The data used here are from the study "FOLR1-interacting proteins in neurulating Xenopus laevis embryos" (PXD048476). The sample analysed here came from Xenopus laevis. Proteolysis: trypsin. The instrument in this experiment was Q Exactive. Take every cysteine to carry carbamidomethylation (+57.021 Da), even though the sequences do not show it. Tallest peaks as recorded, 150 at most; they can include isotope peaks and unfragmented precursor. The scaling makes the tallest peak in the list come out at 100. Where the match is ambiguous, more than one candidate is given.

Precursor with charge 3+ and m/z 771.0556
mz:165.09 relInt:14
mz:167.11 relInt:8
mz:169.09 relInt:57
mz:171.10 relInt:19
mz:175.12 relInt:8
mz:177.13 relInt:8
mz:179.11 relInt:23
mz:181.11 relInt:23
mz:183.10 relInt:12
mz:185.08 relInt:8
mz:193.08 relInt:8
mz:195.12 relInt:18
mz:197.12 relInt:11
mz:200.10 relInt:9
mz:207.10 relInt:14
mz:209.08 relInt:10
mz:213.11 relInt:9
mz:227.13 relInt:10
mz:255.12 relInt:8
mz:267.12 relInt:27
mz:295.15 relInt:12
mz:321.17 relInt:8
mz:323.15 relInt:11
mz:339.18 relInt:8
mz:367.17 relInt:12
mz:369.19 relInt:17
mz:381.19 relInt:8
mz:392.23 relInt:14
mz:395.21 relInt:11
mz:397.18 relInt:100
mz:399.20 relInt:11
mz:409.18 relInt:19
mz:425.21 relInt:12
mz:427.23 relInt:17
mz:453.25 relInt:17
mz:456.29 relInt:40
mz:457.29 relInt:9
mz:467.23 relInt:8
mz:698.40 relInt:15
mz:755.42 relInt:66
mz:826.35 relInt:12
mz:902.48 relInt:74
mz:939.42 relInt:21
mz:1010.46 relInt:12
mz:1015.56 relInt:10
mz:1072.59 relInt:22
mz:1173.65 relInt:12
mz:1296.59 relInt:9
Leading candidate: [-17.0265]-QYKM[+15.9949]EFIAQTGIFGNQPALR (confidence 0.99)
Mods: cyclisation to pyroglutamate on the N-terminus and oxidation on M4 | Calculated mass: 2310.1467 Da | Precursor mass error: -0.7 ppm | Intensity explained: 46% | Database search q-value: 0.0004 | Observed mass: 2310.145 Da | Order taken from the database: Q1-F6, N15-Q16, P17-L19
Ions assigned: [(397.18, "GNQP internal"), (902.48, "y8+"), (755.42, "y7+"), (456.29, "y4+"), (1072.59, "y10+"), (939.42, "b7+"), (698.40, "y6+"), (826.35, "b6+"), (1173.65, "y11+"), (1010.46, "b8+"), (1015.56, "y9+"), (1296.59, "b11+"), (457.29, "y4+ iso1"), (175.12, "y1+")]